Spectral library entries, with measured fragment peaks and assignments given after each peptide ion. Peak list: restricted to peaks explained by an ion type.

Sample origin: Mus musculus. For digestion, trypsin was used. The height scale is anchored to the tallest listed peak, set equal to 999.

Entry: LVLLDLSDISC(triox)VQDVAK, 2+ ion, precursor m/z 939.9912
101.071 35 immonium Q
129.102 152 y1-H2O
130.086 95 y1-NH3
147.113 195 y1
185.165 320 a2
199.180 87 internal-LL-CO
200.139 41 y2-H2O
201.123 62 y2-NH3
213.160 688 b2
218.150 346 y2
227.175 97 internal-LL
229.118 52 internal-LD
244.093 54 internal-QD
316.151 32 internal-DLS
317.218 220 y3
326.243 340 b3
342.202 285 internal-LLD
343.160 73 internal-VQD
411.331 35 a4
432.245 406 y4
439.328 41 b4
441.271 103 internal-VLLD
455.286 65 internal-LLDL
542.294 132 y5-H2O
543.277 218 y5-NH3
554.356 155 b5
560.303 999 y5
659.371 248 y6
667.438 41 b6
810.361 36 y7
851.484 29 b8-H2O
869.493 59 b8
897.395 40 y8
982.576 33 b9
Probability: 0.90

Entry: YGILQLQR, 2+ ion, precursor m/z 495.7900
101.071 166 immonium Q
136.076 999 immonium Y
158.091 66 y1-NH3
175.119 598 y1
221.092 272 b2
303.177 96 y2
334.175 155 b3
416.260 215 y3
527.294 77 y4-NH3
544.320 483 y4
657.404 901 y5
770.484 178 y6
827.506 518 y7
Probability: 0.99